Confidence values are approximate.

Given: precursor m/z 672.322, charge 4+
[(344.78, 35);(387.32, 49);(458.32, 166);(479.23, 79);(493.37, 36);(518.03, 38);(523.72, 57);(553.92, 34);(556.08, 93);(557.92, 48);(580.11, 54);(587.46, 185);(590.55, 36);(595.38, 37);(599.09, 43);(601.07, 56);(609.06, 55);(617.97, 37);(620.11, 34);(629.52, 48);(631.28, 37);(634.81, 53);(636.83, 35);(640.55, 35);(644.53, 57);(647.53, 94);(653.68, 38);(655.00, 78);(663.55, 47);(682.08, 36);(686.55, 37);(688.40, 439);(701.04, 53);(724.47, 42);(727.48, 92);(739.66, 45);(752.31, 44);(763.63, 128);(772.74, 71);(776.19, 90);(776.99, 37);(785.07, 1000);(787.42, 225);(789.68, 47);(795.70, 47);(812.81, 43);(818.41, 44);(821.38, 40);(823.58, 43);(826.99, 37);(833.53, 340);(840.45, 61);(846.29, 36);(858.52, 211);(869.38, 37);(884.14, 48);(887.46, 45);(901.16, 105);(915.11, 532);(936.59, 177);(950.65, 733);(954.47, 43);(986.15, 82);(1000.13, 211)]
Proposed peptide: GYFEDRRPSANC(+57.02)DPYAVTEALVR
Posterior probability: 0.99
PTMs: carbamidomethylation on C12 | Molecular formula: C116H176N34O38S | Monoisotopic mass: 2685.2605 Da | Explained intensity: 64% | Bonds covered: 10 of 22 | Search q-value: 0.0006 | Neutral mass: 2685.259 Da
Marked peaks: y3 +LVR (387.32), y4 +A (458.32), y5 +E (587.46), y6 +T (688.40), y7 +V (787.42), y8 +A (858.52), b11^2+ (647.53), b12^2+ +C(+57.02) (727.48), b13^2+ +D (785.07), b14^3+ +P (556.08), b15^2+ +Y (915.11), b16^2+ +A (950.65), b17^2+ +V (1000.13), y8-H2O (840.45), b4-H2O (479.23), y15^2+ or b14^2+ (833.53)

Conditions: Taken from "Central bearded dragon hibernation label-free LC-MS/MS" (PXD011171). The sample is from Pogona vitticeps. The digesting enzyme was trypsin. The spectra were recorded on Orbitrap Fusion Lumos. The fragment scans are low resolution (about ±0.5 m/z).